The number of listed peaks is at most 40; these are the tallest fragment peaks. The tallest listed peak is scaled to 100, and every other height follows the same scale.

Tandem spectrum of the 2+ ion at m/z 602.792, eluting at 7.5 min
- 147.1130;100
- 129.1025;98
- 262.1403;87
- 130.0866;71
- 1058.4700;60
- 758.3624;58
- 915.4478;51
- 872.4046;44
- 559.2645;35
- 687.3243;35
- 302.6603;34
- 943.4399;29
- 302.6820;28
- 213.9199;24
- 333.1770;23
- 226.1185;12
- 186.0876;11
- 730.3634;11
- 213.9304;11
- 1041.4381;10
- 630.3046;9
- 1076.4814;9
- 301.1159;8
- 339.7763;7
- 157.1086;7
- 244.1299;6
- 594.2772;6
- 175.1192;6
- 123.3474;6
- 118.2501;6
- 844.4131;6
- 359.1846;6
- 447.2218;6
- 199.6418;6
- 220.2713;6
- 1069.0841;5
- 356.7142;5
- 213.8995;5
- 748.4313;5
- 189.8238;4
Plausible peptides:
- RMAAEAGANADK (0.99)
Formula: C47H81N17O18S | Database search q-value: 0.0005 | Order not shown by the fragments: R1-A3, A4-E5
Identified fragments:
- 147.1130;100 "y1+"
- 129.1025;98 "y1-H2O+"
- 262.1403;87 "y2+"
- 130.0866;71 "y1-NH3+"
- 1058.4700;60 "b11+"
- 758.3624;58 "b8+"
- 915.4478;51 "a10+"
- 872.4046;44 "b9+"
- 559.2645;35 "b5+"
- 687.3243;35 "b7+"
- 302.6603;34 "?"
- 943.4399;29 "b10+"
- 302.6820;28 "?"
- 213.9199;24 "?"
- 333.1770;23 "y3+"
- 226.1185;12 "?"
- 186.0876;11 "int AN"
- 730.3634;11 "a8+"
- 213.9304;11 "?"
- 1041.4381;10 "b11-NH3+"
- 630.3046;9 "b6+"
- 1076.4814;9 "?"
- 301.1159;8 "int NAD"
- 339.7763;7 "?"
- 157.1086;7 "?"
- 244.1299;6 "y2-H2O+"
- 594.2772;6 "p-NH3++"
- 175.1192;6 "?"
- 123.3474;6 "?"
- 118.2501;6 "?"
- 844.4131;6 "a9+"
- 359.1846;6 "b3+"
- 447.2218;6 "y4+"
- 199.6418;6 "?"
- 220.2713;6 "?"
- 1069.0841;5 "?"
- 356.7142;5 "?"
- 213.8995;5 "?"
- 748.4313;5 "?"
- 189.8238;4 "?"

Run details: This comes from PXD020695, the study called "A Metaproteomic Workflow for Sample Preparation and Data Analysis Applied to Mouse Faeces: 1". Faecal microbial cells extracted in phosphate/Tween buffer, SDS lysis with bead beating, acetone/methanol precipitation, LysC/trypsin digestion, C18 StageTips; EASY-nLC 1200 with 20 cm C18 column, 113 min gradient, Q Exactive HF top-12 DDA with HCD. Sample details: organism: mouse gut metagenome; material: faeces. Proteins were cut into peptides with trypsin. Instrument = Q Exactive HF; fragmentation = HCD.